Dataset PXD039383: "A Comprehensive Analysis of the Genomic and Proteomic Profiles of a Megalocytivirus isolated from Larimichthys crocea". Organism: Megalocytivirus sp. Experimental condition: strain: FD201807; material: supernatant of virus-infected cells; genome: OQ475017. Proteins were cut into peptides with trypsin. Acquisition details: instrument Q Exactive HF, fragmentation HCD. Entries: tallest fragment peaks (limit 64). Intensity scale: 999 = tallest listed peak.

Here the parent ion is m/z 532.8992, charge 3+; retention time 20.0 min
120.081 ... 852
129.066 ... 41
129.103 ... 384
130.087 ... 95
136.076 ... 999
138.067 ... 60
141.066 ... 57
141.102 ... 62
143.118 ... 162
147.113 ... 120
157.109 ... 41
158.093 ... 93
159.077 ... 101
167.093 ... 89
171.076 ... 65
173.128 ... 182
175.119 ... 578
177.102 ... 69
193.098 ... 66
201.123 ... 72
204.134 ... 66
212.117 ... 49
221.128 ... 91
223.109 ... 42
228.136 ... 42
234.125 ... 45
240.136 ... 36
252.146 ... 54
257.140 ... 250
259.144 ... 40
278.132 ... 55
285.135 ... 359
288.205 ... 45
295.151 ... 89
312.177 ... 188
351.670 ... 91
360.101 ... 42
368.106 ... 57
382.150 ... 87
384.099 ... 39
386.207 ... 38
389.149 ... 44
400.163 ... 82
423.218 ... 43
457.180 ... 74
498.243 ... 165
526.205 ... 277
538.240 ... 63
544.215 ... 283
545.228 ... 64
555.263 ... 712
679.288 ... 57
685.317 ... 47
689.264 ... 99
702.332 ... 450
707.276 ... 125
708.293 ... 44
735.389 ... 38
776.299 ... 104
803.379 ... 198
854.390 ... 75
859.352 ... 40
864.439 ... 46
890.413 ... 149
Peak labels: 136.076 [Imm-Y], 120.081 [Imm-F], 555.263 [y4], 175.119 [y1], 702.332 [y5], 285.135 [b2], 544.215 [b5], 526.205 [b5-H2O], 257.140 [a2], 803.379 [y6], 312.177 [y2], 498.243 [y3], 890.413 [y7], 707.276 [b6], 776.299 [b7-H2O], 689.264 [b6-H2O], 158.093 [y1-NH3], 351.670 [y5++], 295.151 [y2-NH3], 382.150 [b3-H2O], 400.163 [b3], 457.180 [b4], 538.240 [y4-NH3], 679.288 [a6], 278.132 [y4++], 157.109 [y1-H2O]
Proposed peptides:
1. HFDGSYSTFGE[+57.0215]HR (strong, 90%)
Modified residues: carbamidomethylation on E11 | Formula: C70H93N21O23 | Error: +0.3 ppm | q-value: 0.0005 | Species: Bos taurus | Residues whose order the peaks leave open: H1-F2